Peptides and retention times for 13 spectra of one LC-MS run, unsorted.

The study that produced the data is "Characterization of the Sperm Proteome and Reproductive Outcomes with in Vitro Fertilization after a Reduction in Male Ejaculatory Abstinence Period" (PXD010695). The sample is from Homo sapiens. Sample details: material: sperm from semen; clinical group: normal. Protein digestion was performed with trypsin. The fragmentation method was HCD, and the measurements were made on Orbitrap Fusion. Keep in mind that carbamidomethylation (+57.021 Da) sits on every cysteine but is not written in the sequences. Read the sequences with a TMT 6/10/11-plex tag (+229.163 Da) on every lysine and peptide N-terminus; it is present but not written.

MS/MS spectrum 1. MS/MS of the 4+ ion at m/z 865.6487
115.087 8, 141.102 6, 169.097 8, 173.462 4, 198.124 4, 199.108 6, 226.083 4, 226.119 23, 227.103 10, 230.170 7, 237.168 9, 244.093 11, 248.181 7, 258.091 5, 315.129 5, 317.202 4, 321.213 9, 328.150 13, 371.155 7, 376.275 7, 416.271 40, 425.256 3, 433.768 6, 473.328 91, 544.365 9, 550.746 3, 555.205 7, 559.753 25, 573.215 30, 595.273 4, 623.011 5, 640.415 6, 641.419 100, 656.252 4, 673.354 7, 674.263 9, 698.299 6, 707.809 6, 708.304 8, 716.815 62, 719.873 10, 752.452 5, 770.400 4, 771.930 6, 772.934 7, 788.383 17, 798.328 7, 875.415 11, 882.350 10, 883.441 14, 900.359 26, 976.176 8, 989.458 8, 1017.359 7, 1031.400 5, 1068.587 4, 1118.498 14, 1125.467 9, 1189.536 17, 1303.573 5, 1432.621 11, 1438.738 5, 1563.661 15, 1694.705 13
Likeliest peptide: SVPCDSNEANEMMPETPTGDSDPQPAPK
Probability: 99%
Annotated peaks:
641.419: y4
473.328: y2
416.271: b2
573.215: internal-PTGDSD
226.119: internal-PQ
1189.536: b9
788.383: b5
1563.661: b12
883.441: y15++
1118.498: b8
328.150: internal-PET
1694.705: b13
244.093: internal-NE
875.415: b6
1432.621: b11
719.873: y12++
227.103: internal-PE
321.213: y4++
237.168: y2++
544.365: y3
989.458: b7
169.097: internal-PA
371.155: internal-PTGD
230.170: whole tag
376.275: y1
673.354: b4
433.768: y6++
199.108: internal-TP
141.102: internal-PA-CO
315.129: internal-NEA
258.091: internal-PC
1438.738: y12
1303.573: b10
752.452: y5-NH3
226.083: internal-NE-H2O
770.400: y13++
198.124: internal-PQ-CO
317.202: b1
1068.587: y8
425.256: y6-NH3++
Retention time: 21.8 min

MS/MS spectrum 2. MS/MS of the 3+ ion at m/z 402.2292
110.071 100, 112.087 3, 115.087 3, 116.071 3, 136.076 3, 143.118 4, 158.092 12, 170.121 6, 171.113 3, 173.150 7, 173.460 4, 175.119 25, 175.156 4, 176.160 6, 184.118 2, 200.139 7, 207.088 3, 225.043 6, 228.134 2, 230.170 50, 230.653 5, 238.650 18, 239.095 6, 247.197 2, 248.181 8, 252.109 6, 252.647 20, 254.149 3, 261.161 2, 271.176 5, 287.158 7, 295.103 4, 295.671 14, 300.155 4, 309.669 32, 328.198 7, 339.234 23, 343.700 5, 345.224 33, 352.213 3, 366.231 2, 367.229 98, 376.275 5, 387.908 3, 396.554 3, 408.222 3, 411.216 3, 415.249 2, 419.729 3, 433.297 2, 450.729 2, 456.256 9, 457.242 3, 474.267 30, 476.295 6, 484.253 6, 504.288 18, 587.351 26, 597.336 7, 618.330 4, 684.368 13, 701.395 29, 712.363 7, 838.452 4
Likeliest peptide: HHNLEGLR
Probability: 99%
Annotated peaks:
110.071: immonium H
367.229: b1
230.170: whole tag
345.224: y3
309.669: b3++
474.267: y4
701.395: y6
587.351: y5
175.119: y1
339.234: a1
252.647: b2++
504.288: b2
684.368: y6-NH3
158.092: y1-NH3
456.256: y4-H2O
200.139: internal-NL-CO
328.198: y3-NH3
252.109: internal-HN
476.295: a2
271.176: y2-NH3
300.155: internal-LEG
838.452: y7
618.330: b3
143.118: internal-GL-CO
112.087: immonium R-NH3
457.242: y4-NH3
396.554: precursor-NH3+++
411.216: y7-NH3++
419.729: y7++
171.113: internal-GL
228.134: internal-NL
450.729: b6-NH3++
184.118: b1++
Retention time: 9.7 min

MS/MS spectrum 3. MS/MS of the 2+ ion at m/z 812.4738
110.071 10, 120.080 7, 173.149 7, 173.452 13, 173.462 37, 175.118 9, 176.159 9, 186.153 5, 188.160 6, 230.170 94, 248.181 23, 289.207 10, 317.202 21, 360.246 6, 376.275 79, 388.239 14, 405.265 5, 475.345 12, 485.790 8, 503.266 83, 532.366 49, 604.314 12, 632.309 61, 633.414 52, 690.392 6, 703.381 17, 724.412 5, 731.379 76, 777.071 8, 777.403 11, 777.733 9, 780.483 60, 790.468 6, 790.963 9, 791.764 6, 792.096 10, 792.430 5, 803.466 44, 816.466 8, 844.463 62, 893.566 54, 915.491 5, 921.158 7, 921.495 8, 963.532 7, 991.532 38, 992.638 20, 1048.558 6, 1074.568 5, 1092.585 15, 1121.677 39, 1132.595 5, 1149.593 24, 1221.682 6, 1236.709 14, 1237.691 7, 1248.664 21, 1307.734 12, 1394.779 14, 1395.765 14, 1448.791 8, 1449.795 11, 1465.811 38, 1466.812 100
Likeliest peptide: SADEVLFTGVK
Probability: 99%
Annotated peaks:
230.170: whole tag
503.266: b3
376.275: y1
731.379: b5
844.463: b6
632.309: b4
780.483: y5
893.566: y6
633.414: y4
532.366: y3
803.466: precursor-H2O++
1121.677: y8
991.532: b7
1149.593: b9
317.202: b1
1248.664: b10
992.638: y7
703.381: a5
1092.585: b8
388.239: b2
1236.709: y9
475.345: y2
604.314: a4
1307.734: y10
289.207: a1
816.466: a6
120.080: immonium F
963.532: a7
360.246: a2
1074.568: b8-H2O
Retention time: 27.4 min

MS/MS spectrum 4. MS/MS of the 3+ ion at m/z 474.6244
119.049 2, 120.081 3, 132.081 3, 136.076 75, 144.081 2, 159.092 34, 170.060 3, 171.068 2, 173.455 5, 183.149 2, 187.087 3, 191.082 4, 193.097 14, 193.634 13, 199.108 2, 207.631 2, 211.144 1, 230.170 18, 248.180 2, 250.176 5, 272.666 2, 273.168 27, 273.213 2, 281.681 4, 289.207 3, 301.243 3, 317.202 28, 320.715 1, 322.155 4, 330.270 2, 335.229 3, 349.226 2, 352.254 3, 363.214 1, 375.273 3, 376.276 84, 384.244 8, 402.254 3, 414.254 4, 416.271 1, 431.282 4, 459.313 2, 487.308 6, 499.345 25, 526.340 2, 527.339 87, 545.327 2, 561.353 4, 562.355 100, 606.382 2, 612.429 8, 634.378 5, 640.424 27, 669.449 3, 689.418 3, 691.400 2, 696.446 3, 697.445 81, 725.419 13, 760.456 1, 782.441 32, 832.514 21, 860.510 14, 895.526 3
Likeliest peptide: SPILGYWK
Probability: 99%
Annotated peaks:
562.355: y2
527.339: b3
376.276: y1
697.445: b5
136.076: immonium Y
159.092: immonium W
782.441: y4
317.202: b1
640.424: b4
273.168: y2-NH3++
499.345: a3
832.514: a6
230.170: whole tag
860.510: b6
725.419: y3
612.429: a4
414.254: b2
281.681: y2++
289.207: a1
895.526: y5
669.449: a5
545.327: y2-NH3
183.149: internal-PI-CO
211.144: internal-PI
363.214: y3++
Retention time: 30.5 min

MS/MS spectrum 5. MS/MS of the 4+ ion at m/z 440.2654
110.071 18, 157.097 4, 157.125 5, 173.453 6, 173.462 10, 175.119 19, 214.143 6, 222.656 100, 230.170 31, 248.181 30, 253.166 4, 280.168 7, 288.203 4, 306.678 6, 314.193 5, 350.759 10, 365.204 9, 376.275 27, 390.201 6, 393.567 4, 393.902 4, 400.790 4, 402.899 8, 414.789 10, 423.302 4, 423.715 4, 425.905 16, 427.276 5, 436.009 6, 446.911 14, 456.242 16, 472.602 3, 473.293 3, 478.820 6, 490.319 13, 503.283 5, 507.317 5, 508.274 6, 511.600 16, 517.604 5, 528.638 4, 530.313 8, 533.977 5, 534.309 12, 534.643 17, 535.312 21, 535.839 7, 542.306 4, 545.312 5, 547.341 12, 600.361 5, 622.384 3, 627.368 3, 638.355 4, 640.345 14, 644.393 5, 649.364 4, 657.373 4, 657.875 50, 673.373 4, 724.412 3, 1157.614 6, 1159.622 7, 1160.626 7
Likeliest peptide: LKQQNEDLRR
Probability: 99%
Annotated peaks:
222.656: y3++
657.875: b7++
230.170: whole tag
175.119: y1
350.759: b2++
414.789: b3++
535.839: b5++
280.168: y4++
214.143: y3-NH3++
436.009: precursor-NH3++++
478.820: b4++
600.361: b6++
314.193: y2-NH3
427.276: y3-NH3
542.306: y4-NH3
649.364: b7-NH3++
472.602: y9+++
Retention time: 12.7 min

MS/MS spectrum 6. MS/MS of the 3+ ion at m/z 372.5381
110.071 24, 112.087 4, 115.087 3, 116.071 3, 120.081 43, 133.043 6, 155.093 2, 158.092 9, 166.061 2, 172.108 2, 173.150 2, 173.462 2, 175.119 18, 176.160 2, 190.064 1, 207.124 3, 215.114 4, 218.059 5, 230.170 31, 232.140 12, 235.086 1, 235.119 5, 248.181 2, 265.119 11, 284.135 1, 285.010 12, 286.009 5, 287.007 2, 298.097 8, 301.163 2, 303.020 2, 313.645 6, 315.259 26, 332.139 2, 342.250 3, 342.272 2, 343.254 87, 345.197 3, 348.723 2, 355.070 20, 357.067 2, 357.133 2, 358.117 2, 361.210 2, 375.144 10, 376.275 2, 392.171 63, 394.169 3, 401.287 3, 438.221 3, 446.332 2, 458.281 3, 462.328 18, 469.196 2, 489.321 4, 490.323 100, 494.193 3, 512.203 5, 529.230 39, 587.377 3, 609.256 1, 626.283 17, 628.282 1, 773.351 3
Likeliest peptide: LFPHCGR
Probability: 95%
Annotated peaks:
490.323: b2
343.254: b1
392.171: y3
120.081: immonium F
529.230: y4
230.170: whole tag
315.259: a1
110.071: immonium H
462.328: a2
175.119: y1
626.283: y5
232.140: y2
265.119: y4++
375.144: y3-NH3
158.092: y1-NH3
298.097: internal-HC
313.645: y5++
133.043: immonium C(cam)
235.119: internal-PH
512.203: y4-NH3
218.059: internal-CG
215.114: y2-NH3
112.087: immonium R-NH3
587.377: b3
207.124: internal-PH-CO
773.351: y6
190.064: internal-CG-CO
609.256: y5-NH3
Retention time: 16.9 min

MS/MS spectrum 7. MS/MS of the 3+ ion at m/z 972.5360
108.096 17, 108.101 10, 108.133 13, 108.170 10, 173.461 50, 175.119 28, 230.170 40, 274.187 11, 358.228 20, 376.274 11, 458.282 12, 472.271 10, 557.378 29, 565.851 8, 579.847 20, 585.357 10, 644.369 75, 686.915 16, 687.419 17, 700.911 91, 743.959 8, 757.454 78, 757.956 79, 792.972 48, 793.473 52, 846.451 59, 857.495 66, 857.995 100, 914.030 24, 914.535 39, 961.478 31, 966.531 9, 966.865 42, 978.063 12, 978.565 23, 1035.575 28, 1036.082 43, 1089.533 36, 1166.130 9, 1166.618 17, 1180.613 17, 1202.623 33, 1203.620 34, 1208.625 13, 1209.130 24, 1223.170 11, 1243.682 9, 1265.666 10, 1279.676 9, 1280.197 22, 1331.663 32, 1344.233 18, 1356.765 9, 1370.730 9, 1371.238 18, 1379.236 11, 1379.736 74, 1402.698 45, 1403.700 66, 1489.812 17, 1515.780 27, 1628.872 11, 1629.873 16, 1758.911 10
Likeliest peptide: QNLSKEELIAELQDCEGLIVR
Probability: 99%
Annotated peaks:
857.995: b11++ iso1
700.911: b8++
757.956: b9++ iso1
757.454: b9++
644.369: b7++
857.495: b11++
1403.700: y12 iso1
846.451: y7
793.473: b10++ iso1
792.972: b10++
1402.698: y12
1036.082: b14++ iso1
966.865: precursor-NH3+++
230.170: whole tag
914.535: b12++ iso1
1089.533: y9
1203.620: y10 iso1
1202.623: y10
1331.663: y11
961.478: y8
557.378: y5
175.119: y1
1035.575: b14++
1515.780: y13
1209.130: b17++ iso1
914.030: b12++
978.565: b13++ iso1
358.228: b1
579.847: b6++
1371.238: b20++
687.419: internal-LSKE
1629.873: y14 iso1
1208.625: b17++
978.063: b13++
1628.872: y14
274.187: y2
472.271: b2
585.357: b3
1279.676: y20++
966.531: precursor-H2O+++
1166.130: y18++
Retention time: 32.8 min

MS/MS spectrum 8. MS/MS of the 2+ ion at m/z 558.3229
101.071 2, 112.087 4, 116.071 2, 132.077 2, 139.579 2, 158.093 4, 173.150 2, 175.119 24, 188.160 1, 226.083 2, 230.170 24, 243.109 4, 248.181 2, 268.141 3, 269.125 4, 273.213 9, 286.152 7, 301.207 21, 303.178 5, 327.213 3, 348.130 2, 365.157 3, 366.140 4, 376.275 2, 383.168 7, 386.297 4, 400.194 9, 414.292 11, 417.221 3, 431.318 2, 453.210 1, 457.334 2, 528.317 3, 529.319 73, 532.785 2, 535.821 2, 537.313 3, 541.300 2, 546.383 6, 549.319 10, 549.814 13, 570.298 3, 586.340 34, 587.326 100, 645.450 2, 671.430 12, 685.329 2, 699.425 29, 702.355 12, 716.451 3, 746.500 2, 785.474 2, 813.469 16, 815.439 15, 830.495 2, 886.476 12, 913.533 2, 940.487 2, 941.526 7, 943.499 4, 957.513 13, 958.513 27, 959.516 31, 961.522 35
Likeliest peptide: AIDGINQR
Probability: 99%
Annotated peaks:
587.326: y5
529.319: b3
586.340: b4
699.425: b5
175.119: y1
230.170: whole tag
301.207: b1
813.469: b6
815.439: y7
549.814: precursor-NH3++
671.430: a5
702.355: y6
414.292: b2
549.319: precursor-H2O++
400.194: y3-NH3
273.213: a1
286.152: y2-NH3
941.526: b7
303.178: y2
158.093: y1-NH3
243.109: internal-NQ
386.297: a2
112.087: immonium R-NH3
570.298: y5-NH3
417.221: y3
101.071: immonium Q
785.474: a6
913.533: a7
685.329: y6-NH3
Retention time: 15.7 min

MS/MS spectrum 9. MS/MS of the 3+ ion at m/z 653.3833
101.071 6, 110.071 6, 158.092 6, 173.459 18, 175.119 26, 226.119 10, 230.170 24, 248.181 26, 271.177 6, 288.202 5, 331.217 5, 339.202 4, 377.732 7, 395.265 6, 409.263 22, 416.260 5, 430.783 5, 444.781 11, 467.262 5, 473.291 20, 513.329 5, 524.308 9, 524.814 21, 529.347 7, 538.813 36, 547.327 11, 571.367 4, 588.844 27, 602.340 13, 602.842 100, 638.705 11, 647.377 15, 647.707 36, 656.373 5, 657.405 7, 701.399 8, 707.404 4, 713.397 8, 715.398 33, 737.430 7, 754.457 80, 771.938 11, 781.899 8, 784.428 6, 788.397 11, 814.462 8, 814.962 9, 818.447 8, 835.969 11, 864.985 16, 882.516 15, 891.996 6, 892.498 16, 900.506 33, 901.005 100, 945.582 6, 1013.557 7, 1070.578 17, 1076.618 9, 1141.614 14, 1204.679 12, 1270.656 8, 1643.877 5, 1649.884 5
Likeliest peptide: TKEAGMQPQLQIR
Probability: 99%
Annotated peaks:
602.842: b7++
754.457: y6
538.813: b6++
647.707: precursor-NH3+++
715.398: b9++
175.119: y1
230.170: whole tag
409.263: b3++
473.291: b5++
1070.578: y9
882.516: y7
647.377: precursor-H2O+++
1141.614: y10
1204.679: b7
835.969: b11++
444.781: b4++
771.938: b10++
226.119: internal-QP
1076.618: b6
814.962: y12++ iso1
1270.656: y11
814.462: y12++
1013.557: y8
657.405: y5
377.732: y6++
737.430: y6-NH3
529.347: y4
158.092: y1-NH3
945.582: b5
101.071: immonium Q
271.177: y2-NH3
467.262: internal-QPQL
416.260: y3
288.202: y2
331.217: b1
339.202: internal-PQL
Retention time: 19.1 min

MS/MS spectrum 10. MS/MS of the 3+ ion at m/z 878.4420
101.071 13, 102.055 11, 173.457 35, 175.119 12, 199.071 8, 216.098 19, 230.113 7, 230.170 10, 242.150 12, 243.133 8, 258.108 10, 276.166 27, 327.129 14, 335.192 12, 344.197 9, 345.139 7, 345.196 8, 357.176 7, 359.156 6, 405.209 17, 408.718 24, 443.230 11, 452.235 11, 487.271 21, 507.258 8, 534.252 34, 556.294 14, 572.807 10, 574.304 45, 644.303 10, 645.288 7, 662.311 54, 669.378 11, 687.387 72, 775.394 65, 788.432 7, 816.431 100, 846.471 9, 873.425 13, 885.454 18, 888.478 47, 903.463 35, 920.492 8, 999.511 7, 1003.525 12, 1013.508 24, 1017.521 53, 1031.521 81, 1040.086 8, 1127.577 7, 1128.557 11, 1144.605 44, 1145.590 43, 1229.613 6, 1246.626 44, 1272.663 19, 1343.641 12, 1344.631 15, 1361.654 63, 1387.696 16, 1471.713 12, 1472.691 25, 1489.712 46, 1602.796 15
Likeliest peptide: DAASLESQLQDTQELLQEETR
Probability: 99%
Annotated peaks:
816.431: b6
1031.521: b8
687.387: b5
775.394: y6
1361.654: y11
662.311: y5
1017.521: y8
888.478: y7
1489.712: y12
574.304: b4
1246.626: y10
1144.605: b9
1145.590: y9
903.463: b7
534.252: y4
276.166: y2
1472.691: y12-NH3
1013.508: b8-H2O
487.271: b3
1272.663: b10
216.098: internal-SQ
885.454: b7-H2O
405.209: y3
1387.696: b11
1602.796: y13
1344.631: y11-NH3
556.294: b4-H2O
327.129: internal-ESQ-H2O
101.071: immonium Q
242.150: internal-QL
175.119: y1
1343.641: y11-H2O
1003.525: a8
1471.713: b12-NH3
102.055: immonium E
1128.557: y9-NH3
669.378: b5-H2O
230.170: whole tag
644.303: y5-H2O
258.108: internal-QE
345.196: b1
243.133: internal-LE
345.139: internal-ESQ
230.113: internal-TQ
357.176: internal-LQD
999.511: y8-H2O
645.288: y5-NH3
1127.577: b9-NH3
788.432: a6
359.156: internal-TQE
Retention time: 33.3 min

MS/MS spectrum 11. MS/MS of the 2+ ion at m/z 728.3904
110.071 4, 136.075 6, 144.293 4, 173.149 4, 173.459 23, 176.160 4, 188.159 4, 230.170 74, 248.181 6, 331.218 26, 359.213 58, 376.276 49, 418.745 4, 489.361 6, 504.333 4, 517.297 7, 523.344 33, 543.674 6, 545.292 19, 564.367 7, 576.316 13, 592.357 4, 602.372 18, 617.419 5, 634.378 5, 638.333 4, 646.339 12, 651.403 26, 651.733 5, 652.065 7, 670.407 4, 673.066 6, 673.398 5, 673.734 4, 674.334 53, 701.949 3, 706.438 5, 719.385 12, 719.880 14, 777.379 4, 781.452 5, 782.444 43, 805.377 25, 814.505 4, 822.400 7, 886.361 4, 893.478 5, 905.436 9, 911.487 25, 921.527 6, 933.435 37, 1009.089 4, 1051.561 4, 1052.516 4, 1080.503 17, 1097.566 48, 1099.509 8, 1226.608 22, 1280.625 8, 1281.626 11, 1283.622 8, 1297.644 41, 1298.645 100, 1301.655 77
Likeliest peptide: EWEMQFK
Probability: 99%
Annotated peaks:
230.170: whole tag
359.213: b1
674.334: b3
376.276: y1
1097.566: y6
782.444: y4
933.435: b5
523.344: y2
331.218: a1
651.403: y3
805.377: b4
911.487: y5
545.292: b2
1080.503: b6
719.880: precursor-NH3++
719.385: precursor-H2O++
646.339: a3
905.436: a5
517.297: a2
634.378: y3-NH3
893.478: y5-H2O
777.379: a4
Retention time: 28.1 min

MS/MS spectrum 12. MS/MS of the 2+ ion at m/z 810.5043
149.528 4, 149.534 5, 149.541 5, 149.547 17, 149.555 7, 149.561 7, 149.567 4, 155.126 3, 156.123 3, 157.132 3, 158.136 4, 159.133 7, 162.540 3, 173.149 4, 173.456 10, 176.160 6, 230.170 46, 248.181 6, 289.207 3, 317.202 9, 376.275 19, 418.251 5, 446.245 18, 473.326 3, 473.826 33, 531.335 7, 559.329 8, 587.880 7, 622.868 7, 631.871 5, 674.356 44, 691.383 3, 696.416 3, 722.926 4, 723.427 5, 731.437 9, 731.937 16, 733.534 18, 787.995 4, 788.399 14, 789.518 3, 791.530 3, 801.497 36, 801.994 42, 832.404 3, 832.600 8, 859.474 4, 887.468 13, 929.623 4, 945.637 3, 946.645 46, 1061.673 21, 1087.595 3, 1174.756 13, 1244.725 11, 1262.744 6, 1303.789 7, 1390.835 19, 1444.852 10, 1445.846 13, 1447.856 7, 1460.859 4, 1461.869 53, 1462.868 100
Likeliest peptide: SEIDNVKK
Probability: 99%
Annotated peaks:
946.645: y4
230.170: whole tag
674.356: b4
801.994: precursor-NH3++
801.497: precursor-H2O++
473.826: y4++
1061.673: y5
376.275: y1
446.245: b2
733.534: y2
788.399: b5
1174.756: y6
887.468: b6
1244.725: b7
317.202: b1
832.600: y3
559.329: b3
1303.789: y7
587.880: y6++
531.335: y5++
622.868: b7++
418.251: a2
859.474: a6
929.623: y4-NH3
289.207: a1
Retention time: 16.5 min

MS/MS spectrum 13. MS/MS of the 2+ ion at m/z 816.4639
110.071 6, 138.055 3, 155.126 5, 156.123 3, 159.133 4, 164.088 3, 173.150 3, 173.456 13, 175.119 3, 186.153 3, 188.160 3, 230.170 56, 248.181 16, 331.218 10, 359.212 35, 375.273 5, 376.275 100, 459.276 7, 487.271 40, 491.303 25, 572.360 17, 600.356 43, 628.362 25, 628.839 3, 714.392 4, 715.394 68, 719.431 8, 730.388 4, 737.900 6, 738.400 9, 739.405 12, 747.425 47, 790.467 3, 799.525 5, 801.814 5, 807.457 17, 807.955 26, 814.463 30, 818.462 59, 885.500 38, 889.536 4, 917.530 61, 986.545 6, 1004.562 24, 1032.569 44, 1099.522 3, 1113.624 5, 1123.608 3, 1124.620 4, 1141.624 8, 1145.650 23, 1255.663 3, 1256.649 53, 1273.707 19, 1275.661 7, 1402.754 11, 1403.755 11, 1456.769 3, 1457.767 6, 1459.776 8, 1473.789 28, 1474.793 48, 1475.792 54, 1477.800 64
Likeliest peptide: EQLFAVSHDK
Probability: 99%
Annotated peaks:
376.275: y1
715.394: y4
917.530: b6
818.462: b5
230.170: whole tag
1256.649: b9
747.425: b4
1032.569: y7
600.356: b3
487.271: b2
885.500: y6
359.212: b1
814.463: y5
807.955: precursor-NH3++
491.303: y2
628.362: y3
1004.562: b7
1145.650: y8
1273.707: y9
807.457: precursor-H2O++
572.360: a3
331.218: a1
1141.624: b8
719.431: a4
459.276: a2
110.071: immonium H
986.545: b7-H2O
1113.624: a8
889.536: a6
1124.620: b8-H2O iso1
790.467: a5
1123.608: b8-H2O
Retention time: 21.2 min